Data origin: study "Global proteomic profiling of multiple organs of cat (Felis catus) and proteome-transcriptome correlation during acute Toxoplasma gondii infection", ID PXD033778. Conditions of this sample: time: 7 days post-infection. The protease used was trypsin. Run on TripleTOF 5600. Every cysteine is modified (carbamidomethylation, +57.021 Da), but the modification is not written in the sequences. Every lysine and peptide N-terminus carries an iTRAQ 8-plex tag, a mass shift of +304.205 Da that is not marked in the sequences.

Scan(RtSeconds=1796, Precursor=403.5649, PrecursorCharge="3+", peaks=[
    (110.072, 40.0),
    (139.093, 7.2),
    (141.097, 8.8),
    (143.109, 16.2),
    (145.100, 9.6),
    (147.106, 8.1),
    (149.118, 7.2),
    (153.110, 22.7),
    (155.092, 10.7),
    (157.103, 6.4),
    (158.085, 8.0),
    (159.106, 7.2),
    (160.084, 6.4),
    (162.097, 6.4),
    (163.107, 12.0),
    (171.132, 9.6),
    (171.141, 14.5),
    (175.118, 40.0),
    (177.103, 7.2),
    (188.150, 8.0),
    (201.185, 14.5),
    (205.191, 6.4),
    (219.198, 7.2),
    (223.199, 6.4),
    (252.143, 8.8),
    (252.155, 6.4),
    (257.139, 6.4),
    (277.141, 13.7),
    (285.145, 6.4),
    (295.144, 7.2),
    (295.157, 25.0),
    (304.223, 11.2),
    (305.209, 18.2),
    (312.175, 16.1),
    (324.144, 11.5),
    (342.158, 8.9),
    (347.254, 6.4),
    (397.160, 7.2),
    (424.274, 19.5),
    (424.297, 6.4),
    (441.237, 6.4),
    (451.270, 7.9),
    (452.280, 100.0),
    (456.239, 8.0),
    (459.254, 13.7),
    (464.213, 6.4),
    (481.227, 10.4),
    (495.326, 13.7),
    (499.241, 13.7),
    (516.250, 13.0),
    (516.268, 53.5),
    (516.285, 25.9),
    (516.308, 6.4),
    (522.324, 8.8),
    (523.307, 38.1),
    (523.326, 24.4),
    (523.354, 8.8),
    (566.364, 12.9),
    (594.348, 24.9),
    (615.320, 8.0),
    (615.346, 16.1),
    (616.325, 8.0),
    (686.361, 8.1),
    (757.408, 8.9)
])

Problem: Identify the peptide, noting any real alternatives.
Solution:
#1 FAAVGFHR - 0.99

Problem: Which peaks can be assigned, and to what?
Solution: b1 = 452.28, y4 = 516.27, imm. H = 110.07, y1 = 175.12, y2-17 = 295.16, b3 = 594.35, b2 = 523.33, intact tag = 305.21, y5 = 615.35, y2 = 312.18, y3 = 459.25, a2 = 495.33, y4-17 = 499.24, a3 = 566.36, int(GFH) = 342.16, y7 = 757.41, y6 = 686.36, y3-18 = 441.24

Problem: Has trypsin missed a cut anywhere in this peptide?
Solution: No missed sites.

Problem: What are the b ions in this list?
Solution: b1, b2 and b3.